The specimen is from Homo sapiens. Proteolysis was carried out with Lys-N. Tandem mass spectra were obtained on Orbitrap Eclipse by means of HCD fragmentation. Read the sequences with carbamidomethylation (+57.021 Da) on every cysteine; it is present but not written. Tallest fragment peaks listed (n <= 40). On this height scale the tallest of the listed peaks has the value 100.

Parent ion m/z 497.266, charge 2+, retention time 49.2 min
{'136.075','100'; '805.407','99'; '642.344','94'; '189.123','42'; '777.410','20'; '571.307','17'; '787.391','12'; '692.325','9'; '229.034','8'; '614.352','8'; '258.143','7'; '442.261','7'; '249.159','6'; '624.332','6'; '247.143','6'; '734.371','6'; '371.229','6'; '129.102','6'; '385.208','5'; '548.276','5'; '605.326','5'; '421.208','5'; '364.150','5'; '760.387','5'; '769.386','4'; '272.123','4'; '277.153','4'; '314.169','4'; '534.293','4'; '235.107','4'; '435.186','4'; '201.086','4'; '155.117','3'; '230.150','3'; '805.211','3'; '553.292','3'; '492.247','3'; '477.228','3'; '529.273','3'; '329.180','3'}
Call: KEIAEAYLG (99%)
Bond coverage: 6 of 8 | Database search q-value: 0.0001 | Stretches of unproven order: K1-E2, L8-G9
Interpreted peaks: 189.12: y2, 258.14: b2, 371.23: b3, 442.26: b4, 571.31: b5, 642.34: b6, 805.41: b7, 553.29: b5-H2O, 277.15: b5-H2O++, 624.33: b6-H2O, 787.39: b7-H2O, 230.15: a2, 614.35: a6, 777.41: a7, 201.09: int AE, 235.11: int AY, 272.12: int AEA, 314.17: int EIA, 364.15: int EAY, 385.21: int IAEA, 435.19: int AEAY, 136.08: Imm-Y